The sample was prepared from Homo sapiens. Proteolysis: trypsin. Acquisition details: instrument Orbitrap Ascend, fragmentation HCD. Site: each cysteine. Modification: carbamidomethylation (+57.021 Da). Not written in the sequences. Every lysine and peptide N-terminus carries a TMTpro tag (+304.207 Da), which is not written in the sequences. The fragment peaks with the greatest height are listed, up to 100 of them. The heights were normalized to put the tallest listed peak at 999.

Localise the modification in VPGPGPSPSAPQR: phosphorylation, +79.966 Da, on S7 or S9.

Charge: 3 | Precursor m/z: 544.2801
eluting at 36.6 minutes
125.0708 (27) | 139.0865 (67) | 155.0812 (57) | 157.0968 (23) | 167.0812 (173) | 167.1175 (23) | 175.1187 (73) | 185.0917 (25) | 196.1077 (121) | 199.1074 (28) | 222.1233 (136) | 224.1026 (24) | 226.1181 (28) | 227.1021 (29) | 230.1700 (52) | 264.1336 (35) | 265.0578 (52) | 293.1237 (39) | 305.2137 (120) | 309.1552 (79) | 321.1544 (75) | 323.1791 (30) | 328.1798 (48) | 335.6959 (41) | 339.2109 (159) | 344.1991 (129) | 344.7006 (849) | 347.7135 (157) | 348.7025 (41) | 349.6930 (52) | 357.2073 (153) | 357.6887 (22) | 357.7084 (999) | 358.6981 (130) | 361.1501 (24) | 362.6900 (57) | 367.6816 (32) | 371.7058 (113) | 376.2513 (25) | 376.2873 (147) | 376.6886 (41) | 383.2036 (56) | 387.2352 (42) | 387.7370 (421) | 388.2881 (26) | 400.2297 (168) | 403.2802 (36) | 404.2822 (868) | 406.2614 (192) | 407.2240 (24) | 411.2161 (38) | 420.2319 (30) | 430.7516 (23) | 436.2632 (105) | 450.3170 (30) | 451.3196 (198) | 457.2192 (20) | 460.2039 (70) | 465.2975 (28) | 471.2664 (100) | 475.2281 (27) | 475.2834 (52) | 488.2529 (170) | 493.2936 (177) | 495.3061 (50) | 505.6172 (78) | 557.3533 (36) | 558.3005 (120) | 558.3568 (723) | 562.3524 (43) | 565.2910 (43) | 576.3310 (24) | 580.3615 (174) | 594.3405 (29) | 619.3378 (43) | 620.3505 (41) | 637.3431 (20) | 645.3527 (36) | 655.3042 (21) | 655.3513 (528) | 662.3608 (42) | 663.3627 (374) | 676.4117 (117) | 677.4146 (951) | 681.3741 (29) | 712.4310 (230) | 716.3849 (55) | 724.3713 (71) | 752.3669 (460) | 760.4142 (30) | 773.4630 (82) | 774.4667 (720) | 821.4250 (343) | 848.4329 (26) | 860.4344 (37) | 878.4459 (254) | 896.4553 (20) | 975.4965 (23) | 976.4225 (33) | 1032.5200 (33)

y_6++ at 328.1798, y_5 at 558.3005 and y_6 at 655.3513 can be matched with the modification on S7, but not with it on S9. The peptide is VPGPGPS(+79.97)PSAPQR; the site is S7.

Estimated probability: 99%
Peak assignments: 175.1187 is y_1, 305.2137 is intact tag, 309.1552 is internal-PGPG, 328.1798 is y_6++, 362.6900 is y_7-H3PO4++, 376.2873 is a_1, 383.2036 is y_3-NH3, 400.2297 is y_3, 404.2822 is b_1, 411.2161 is y_8-H3PO4++, 460.2039 is y_8++, 471.2664 is y_4, 488.2529 is y_10-H3PO4++, 558.3005 is y_5, 558.3568 is b_3, 565.2910 is y_12-H3PO4++, 637.3431 is y_6-H2O, 655.3513 is y_6, 712.4310 is b_5, 724.3713 is y_7-H3PO4, 821.4250 is y_8-H3PO4, 878.4459 is y_9-H3PO4, 975.4965 is y_10-H3PO4, 976.4225 is y_9, 1032.5200 is y_11-H3PO4